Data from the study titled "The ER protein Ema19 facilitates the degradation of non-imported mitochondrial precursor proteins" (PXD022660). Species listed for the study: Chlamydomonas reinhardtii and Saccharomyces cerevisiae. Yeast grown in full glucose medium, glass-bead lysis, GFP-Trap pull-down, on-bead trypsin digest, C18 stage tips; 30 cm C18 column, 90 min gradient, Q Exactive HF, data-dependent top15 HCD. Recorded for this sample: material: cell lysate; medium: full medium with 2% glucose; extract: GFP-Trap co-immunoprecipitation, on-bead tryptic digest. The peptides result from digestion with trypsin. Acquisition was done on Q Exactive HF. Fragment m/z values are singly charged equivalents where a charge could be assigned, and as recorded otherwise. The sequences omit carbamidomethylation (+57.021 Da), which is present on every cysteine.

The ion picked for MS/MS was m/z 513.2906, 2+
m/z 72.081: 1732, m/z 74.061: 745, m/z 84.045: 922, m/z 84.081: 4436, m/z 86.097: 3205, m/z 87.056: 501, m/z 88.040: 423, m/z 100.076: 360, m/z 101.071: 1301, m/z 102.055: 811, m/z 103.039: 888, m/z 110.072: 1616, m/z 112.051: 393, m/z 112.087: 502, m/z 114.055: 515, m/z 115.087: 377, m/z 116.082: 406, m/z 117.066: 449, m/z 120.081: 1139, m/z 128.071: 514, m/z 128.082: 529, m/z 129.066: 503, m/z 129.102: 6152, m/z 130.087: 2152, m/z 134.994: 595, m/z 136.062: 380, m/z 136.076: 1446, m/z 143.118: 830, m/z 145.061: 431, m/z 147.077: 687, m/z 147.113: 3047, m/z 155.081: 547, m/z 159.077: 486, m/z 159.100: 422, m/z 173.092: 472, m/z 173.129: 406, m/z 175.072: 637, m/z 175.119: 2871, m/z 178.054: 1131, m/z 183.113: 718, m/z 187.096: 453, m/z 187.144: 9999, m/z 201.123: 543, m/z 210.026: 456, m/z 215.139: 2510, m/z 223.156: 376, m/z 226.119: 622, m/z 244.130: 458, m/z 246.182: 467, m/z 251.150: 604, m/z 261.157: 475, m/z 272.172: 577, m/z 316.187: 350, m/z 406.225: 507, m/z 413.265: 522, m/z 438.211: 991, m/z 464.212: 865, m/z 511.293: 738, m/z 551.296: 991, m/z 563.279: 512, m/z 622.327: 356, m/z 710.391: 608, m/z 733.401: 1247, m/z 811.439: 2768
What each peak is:
| m/z | ion |
|---|---|
| 147.113 | y1 +K |
| 261.157 | y2 +N |
| 511.293 | y4 +HL |
| 710.391 | y6 +AQ |
| 811.439 | y7 +T |
| 406.225 | y7²⁺ |
| 215.139 | b2 +TL |
| 316.187 | b3 +T |
| 129.102 | y1-H2O |
| 130.087 | y1-NH3 |
| 244.130 | y2-NH3 |
| 622.327 | y5-NH3 |
| 74.061 | a1 |
| 187.144 | a2 |
| 155.081 | int(TA-H2O) |
| 173.092 | int(TA) |
| 223.156 | int(HL-CO) |
| 251.150 | int(HL) |
| 438.211 | int(TAQH) |
| 84.045 | imm. Q-NH3 |
| 84.081 | imm. K-NH3 |
| 86.097 | imm. L/I |
| 87.056 | imm. N |
| 101.071 | imm. Q |
| 110.072 | imm. H |
ID: TLTAQHLNK
Reliability: very high
Mods: none; Theoretical neutral mass: 1024.5665 Da; Mass error: +0.1 ppm; Explained intensity: 62%; Backbone bonds with an ion: 5 of 8; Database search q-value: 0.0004; From protein: DNA replication licensing factor MCM3 (MCM3, P24279); Position in protein: 170-178; Observed mass: 1024.567 Da; Order not fixed by the main ion series: T1-L2, A4-Q5, H6-L7